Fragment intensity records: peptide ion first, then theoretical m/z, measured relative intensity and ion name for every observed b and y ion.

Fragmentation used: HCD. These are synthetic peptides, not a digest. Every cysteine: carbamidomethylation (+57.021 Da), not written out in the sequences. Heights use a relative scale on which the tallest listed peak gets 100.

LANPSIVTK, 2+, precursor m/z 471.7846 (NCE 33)
147.11 32 y1
185.13 72 b2
248.16 32 y2
299.17 13 b3
322.70 32 y6^2
347.23 33 y3
379.72 4 y7^2
460.31 14 y4
483.26 2 b5
547.34 20 y5
644.40 100 y6
758.44 47 y7
829.48 29 y8

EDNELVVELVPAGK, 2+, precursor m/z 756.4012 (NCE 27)
204.13 6 y2
245.08 3 b2
275.17 2 y3
359.12 7 b3
372.22 100 y4
471.29 14 y5
488.16 15 b4
584.38 9 y6
601.25 13 b5
700.31 12 b6
713.42 26 y7
799.38 4 b7
812.49 64 y8
911.56 45 y9
928.43 5 b8
1024.64 18 y10
1041.51 7 b9
1140.58 3 b10
1153.68 4 y11
1267.73 1 y12

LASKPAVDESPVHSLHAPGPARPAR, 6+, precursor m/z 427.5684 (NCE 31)
175.12 10 y1
185.13 9 b2
274.50 17 y8^3
334.20 9 y6^2
343.21 9 y3
343.86 6 y10^3
362.71 21 y7^2
391.72 5 b8^2
410.57 2 y12^3
411.24 100 y8^2
446.76 26 y9^2
456.25 47 b9^2
489.28 6 y14^3
515.29 24 y10^2
521.63 30 y15^3
550.64 20 y16^3
568.35 4 b6
571.83 19 y11^2
593.65 6 y17^3
615.35 53 y12^2
632.00 16 b19^3
665.02 7 y19^3
667.41 2 b7
683.88 29 y13^2
688.70 3 y20^3
709.87 3 b14^2
721.05 3 y21^3
724.42 2 y7
733.41 6 y14^2
781.94 13 y15^2
782.44 12 b8
821.47 7 y8
825.45 5 y16^2
889.97 2 y17^2
947.49 4 b19^2

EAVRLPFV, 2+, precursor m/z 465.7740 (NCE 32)
118.09 100 y1
265.15 31 y2
362.21 28 y3
456.26 75 b4
569.34 75 b5
631.39 81 y5
730.46 75 y6
813.46 81 b7

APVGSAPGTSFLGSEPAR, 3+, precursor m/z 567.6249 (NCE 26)
169.10 3 b2
175.12 3 y1
268.17 3 b3
343.21 16 y3
365.20 7 y7^2
438.73 2 y8^2
472.25 6 y4
483.26 4 b6
559.28 20 y5
616.30 100 y6
729.39 19 y7
738.38 1 b9
825.41 5 b10
876.46 4 y8
972.48 9 b11

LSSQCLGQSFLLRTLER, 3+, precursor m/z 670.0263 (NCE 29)
175.12 5 y1
201.12 16 b2
416.21 3 b4
450.78 1 y7^2
518.29 1 y4
524.32 2 y8^2
567.84 10 y9^2
576.24 4 b5
631.86 9 y10^2
660.38 86 y11^2
716.92 58 y12^2
796.93 100 y13^2
852.96 9 b15^2
860.96 21 y14^2
904.48 62 y15^2
947.99 47 y16^2

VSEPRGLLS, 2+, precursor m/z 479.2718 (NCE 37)
106.05 89 y1
187.11 63 b2
219.13 30 y2
370.21 11 b7^2
569.30 7 b5
642.39 100 y6
739.41 82 b7
771.44 17 y7
852.49 9 b8
858.47 72 y8

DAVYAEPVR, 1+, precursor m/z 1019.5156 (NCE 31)
175.12 31 y1
187.07 5 b2
286.14 23 b3
371.24 82 y3
449.20 13 b4
500.28 5 y4
520.24 16 b5
571.32 6 y5
649.28 9 b6
734.38 5 y6
833.45 3 y7
904.49 100 y8

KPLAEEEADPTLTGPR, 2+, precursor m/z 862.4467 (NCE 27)
175.12 3 y1
226.15 12 b2
272.17 3 y2
329.19 3 y3
339.24 11 b3
410.28 10 b4
539.32 13 b5
543.32 3 y5
668.36 8 b6
741.43 100 y7
797.40 6 b7
798.40 42 y15^2
856.45 15 y8
868.44 7 b8
927.49 18 y9
983.47 51 b9
1056.53 17 y10
1185.57 19 y11
1294.65 2 b12
1314.62 20 y12
1385.65 31 y13
1395.70 3 b13
1498.74 21 y14
1595.79 10 y15

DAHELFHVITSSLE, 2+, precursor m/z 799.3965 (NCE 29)
148.06 38 y1
187.07 3 b2
261.14 71 y2
324.13 42 b3
348.18 17 y3
425.70 58 b7^2
435.21 14 y4
453.17 38 b4
475.23 100 b8^2
531.77 71 b9^2
536.26 26 y5
566.26 29 b5
582.30 70 b10^2
625.81 22 b11^2
649.34 12 y6
669.33 23 b12^2
706.36 10 y12^2
713.33 28 b6
725.87 6 b13^2
741.88 1 y13^2
748.41 3 y7
850.38 36 b7
885.47 7 y8
949.45 43 b8
1032.54 4 y9
1062.54 38 b9
1163.58 7 b10
1250.62 1 b11
1274.66 4 y11

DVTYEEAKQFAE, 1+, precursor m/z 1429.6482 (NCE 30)
215.10 25 b2
316.15 91 b3
479.21 27 b4
608.26 60 b5
622.32 100 y5
693.36 43 y6
737.30 57 b6
808.34 56 b7
1064.49 71 b9

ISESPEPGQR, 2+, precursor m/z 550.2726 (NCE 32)
175.12 4 y1
201.12 28 b2
330.17 5 b3
342.18 28 y6^2
360.20 2 y3
385.69 11 y7^2
417.20 9 b4
457.25 65 y4
586.29 6 y5
643.29 1 b6
683.35 100 y6
770.38 47 y7
899.42 36 y8
986.45 44 y9

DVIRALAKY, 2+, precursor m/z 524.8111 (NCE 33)
182.08 38 y1
215.10 11 b2
278.17 2 b5^2
310.18 24 y2
334.71 1 b6^2
381.21 6 y3
417.76 3 y7^2
434.27 2 b8^2
467.30 6 y8^2
484.29 8 b4
494.30 1 y4
555.32 12 b5
565.33 1 y5
668.41 39 b6
721.44 5 y6
739.45 100 b7
834.52 8 y7
867.54 19 b8

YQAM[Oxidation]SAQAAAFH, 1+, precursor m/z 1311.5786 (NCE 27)
156.08 20 y1
292.13 7 b2
303.15 16 y2
363.17 17 b3
374.18 21 y3
445.22 51 y4
510.20 16 b4
516.26 71 y5
597.23 11 b5
644.32 55 y6
668.27 19 b6
715.35 37 y7
796.33 30 b7
802.38 39 y8
867.37 51 b8
938.40 76 b9
949.42 13 y9
1009.44 100 b10
1020.46 38 y10
1156.51 85 b11